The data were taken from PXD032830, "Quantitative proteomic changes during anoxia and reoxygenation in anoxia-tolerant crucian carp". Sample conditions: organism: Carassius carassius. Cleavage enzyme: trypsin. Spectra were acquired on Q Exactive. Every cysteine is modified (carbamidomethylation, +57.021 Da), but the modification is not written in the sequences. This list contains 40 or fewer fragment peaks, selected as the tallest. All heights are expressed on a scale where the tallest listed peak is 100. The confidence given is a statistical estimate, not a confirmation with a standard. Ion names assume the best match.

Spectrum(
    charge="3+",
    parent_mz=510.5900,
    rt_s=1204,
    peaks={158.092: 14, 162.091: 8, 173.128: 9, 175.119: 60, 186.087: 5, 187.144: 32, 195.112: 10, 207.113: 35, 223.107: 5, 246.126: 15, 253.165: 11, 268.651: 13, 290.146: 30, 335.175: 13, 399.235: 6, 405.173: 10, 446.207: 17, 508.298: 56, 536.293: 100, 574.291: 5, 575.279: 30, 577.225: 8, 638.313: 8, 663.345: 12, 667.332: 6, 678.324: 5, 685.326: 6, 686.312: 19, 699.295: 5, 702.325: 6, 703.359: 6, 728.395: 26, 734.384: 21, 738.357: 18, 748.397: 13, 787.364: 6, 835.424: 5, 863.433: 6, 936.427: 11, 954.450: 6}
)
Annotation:
663.35  y6
734.38  y7 +A
863.43  y8 +E
399.24  b3 +LRE
536.29  b4 +H
268.65  b4²⁺
667.33  b5 +M
575.28  y5-NH3
253.17  b2-NH3
508.30  a4
446.21  IQGM[Oxidation] internal
Peptide call: LREHMEAAIQGM[Oxidation]K
Estimated probability: 90%
PTMs: oxidation on M12
Calculated mass: 1528.7490 Da
Precursor error: -0.6 ppm
Cleavages seen: 5 of 12
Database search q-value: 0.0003
Measured neutral mass: 1528.748 Da
Residues whose order the peaks leave open: L1-E3, A8-K13